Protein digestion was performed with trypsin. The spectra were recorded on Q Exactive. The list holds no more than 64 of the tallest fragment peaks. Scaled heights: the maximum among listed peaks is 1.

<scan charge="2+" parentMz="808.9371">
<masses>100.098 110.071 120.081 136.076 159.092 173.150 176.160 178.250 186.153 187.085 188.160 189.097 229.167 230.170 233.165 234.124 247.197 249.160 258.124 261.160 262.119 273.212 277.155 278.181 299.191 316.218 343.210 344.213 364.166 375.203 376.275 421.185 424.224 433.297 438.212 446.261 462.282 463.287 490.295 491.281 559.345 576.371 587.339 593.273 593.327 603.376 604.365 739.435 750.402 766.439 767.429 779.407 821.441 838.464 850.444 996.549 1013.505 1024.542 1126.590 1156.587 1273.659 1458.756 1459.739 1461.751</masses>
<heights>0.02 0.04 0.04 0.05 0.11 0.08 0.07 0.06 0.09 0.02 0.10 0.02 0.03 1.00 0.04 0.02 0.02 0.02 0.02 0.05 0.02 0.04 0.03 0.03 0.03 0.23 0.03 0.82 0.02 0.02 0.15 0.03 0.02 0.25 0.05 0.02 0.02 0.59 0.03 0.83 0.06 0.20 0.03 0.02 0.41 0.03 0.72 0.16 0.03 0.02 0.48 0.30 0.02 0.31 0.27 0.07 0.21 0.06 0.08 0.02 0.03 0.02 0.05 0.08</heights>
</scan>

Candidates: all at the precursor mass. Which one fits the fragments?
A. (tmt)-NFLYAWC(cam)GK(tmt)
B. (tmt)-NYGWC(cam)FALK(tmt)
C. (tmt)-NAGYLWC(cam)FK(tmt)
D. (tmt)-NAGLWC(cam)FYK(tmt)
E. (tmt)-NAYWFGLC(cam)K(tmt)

Option A: (tmt)-NFLYAWC(cam)GK(tmt). The matched b and y ions number 14 for A, 3 for B, 3 for C, 3 for D and 3 for E.

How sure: 99%
Matched peaks: 376.28 y1, 433.30 y2, 593.33 y3, 779.41 y4, 850.44 y5, 1013.51 y6, 1126.59 y7, 1273.66 y8, 344.21 b1, 491.28 b2, 604.37 b3, 767.43 b4, 838.46 b5, 1024.54 b6, 587.34 b3-NH3, 750.40 b4-NH3, 821.44 b5-NH3, 316.22 a1, 463.29 a2, 576.37 a3, 739.44 a4, 996.55 a6, 233.17 internal-FL-CO, 249.16 internal-LY-CO, 258.12 internal-AW, 261.16 internal-FL, 277.16 internal-LY, 421.19 internal-YAW, 424.22 internal-FLY, 120.08 Imm-F, 136.08 Imm-Y, 159.09 Imm-W, 230.17 tag ion